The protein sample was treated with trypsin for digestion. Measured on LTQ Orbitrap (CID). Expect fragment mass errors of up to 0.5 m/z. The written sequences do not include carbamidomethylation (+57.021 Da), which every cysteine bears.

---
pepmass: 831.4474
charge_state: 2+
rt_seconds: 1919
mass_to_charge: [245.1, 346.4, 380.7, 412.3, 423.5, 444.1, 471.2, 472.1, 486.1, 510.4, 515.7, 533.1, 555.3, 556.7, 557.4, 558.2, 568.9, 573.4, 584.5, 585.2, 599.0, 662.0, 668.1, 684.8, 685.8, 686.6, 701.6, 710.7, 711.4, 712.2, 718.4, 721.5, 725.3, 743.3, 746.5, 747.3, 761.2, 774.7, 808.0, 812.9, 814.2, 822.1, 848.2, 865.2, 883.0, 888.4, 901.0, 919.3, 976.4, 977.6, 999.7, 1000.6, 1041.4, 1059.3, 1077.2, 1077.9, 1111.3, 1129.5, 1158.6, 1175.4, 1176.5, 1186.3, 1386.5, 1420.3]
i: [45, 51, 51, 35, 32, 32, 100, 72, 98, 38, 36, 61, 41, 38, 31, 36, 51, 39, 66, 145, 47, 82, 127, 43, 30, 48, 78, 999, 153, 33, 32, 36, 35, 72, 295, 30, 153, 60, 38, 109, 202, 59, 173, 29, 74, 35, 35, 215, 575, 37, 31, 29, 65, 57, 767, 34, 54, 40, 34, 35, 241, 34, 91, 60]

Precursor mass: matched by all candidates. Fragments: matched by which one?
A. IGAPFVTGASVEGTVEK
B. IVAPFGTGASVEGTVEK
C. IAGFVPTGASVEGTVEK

IGAPFVTGASVEGTVEK, labeled A. The b and y ions that match come to 22 for A, 18 for B and 19 for C.

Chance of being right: 99%
Peak assignments:
  486.1 b5+
  533.1 y5+
  585.2 b6+
  662.0 y6+
  668.1 b7-H2O+
  710.7 y14++
  725.3 b8-H2O+
  746.5 y15++
  761.2 y7+
  774.7 y16++
  814.2 b9+
  848.2 y8+
  919.3 y9+
  976.4 y10+
  977.6 y10+ 13C
  1059.3 y11-H2O+
  1077.2 y11+
  1111.3 b12-H2O+
  1129.5 b12+
  1176.5 y12+
  1186.3 b13+
  1386.5 b15+